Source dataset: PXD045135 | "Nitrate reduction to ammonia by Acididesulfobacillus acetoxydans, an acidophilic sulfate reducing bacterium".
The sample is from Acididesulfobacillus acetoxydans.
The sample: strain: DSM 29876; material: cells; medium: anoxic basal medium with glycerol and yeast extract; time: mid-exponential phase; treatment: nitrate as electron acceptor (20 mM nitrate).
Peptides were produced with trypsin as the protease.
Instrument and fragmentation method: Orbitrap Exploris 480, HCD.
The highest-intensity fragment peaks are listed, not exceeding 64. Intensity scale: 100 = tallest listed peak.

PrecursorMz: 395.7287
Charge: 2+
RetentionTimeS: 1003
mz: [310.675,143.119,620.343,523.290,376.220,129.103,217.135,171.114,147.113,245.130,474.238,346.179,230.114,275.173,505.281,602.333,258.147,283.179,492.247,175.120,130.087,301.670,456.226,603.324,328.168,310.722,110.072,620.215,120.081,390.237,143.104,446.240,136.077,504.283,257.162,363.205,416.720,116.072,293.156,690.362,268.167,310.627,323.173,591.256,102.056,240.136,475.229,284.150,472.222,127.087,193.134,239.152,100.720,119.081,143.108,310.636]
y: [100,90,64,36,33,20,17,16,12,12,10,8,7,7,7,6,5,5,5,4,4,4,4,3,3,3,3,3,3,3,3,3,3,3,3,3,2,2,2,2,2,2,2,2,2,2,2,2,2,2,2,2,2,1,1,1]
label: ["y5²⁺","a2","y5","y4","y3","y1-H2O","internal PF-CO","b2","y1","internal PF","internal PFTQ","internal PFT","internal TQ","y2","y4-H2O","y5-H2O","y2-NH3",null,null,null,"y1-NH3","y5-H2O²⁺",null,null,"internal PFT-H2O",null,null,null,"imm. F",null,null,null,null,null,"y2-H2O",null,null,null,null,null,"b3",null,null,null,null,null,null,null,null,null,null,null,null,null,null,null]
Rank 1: GLPFTQK
P(correct): 0.99
Competing matches: none
Error: +5.5 ppm | Explained intensity: 85% | Taxon: Acididesulfobacillus acetoxydans | Measured neutral mass: 789.443 Da | Residues the ladder does not order: G1-L2